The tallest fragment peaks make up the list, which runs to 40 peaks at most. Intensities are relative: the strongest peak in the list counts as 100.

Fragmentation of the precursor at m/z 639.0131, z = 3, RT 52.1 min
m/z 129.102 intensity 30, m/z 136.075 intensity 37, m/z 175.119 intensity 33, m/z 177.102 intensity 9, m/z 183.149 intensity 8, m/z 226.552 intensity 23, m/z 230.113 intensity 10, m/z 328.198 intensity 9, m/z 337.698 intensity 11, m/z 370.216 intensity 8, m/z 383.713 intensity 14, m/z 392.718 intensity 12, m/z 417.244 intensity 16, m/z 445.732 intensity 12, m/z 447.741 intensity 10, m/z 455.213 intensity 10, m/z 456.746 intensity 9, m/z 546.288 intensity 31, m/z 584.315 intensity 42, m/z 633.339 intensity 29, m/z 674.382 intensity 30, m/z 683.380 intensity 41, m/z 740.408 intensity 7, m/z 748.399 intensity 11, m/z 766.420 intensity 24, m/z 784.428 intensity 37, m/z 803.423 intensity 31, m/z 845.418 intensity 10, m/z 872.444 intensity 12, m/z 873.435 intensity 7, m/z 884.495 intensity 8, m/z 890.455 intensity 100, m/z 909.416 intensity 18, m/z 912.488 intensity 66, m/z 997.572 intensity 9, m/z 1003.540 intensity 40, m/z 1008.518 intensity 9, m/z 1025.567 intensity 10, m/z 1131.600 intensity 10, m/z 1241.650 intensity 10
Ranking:
1) GGVRVDVTQLSEKELER	high
Mods: none | Calculated monoisotopic mass: 1914.0171 Da | Precursor mass error: +0.2 ppm | Cleavages seen: 11 of 16 | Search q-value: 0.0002 | Species: Fervidobacterium changbaicum | Precursor neutral mass: 1914.017 Da | Residues whose order the peaks leave open: G1-R4, V5-D6, L15-E16
Peak annotations:
m/z 175.119: y1
m/z 417.244: y3
m/z 546.288: y4
m/z 674.382: y5
m/z 337.698: y5++
m/z 803.423: y6
m/z 890.455: y7
m/z 445.732: y7++
m/z 1003.540: y8
m/z 1131.600: y9
m/z 370.216: b4
m/z 584.315: b6
m/z 683.380: b7
m/z 784.428: b8
m/z 392.718: b8++
m/z 912.488: b9
m/z 456.746: b9++
m/z 1025.567: b10
m/z 1241.650: b12
m/z 872.444: y7-H2O
m/z 873.435: y7-NH3
m/z 177.102: b4-NH3++
m/z 766.420: b8-H2O
m/z 383.713: b8-H2O++
m/z 447.741: b9-H2O++
m/z 884.495: a9
m/z 997.572: a10
m/z 633.339: parent-NH3+++
m/z 230.113: internal-TQ

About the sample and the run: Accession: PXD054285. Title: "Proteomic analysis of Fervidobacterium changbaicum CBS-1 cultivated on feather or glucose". Biological source: Fervidobacterium changbaicum. Recorded for this sample: strain: CBS-1; genome: CP026721. Enzymatic digestion was performed using trypsin. The peptides were measured on Orbitrap Exploris 480.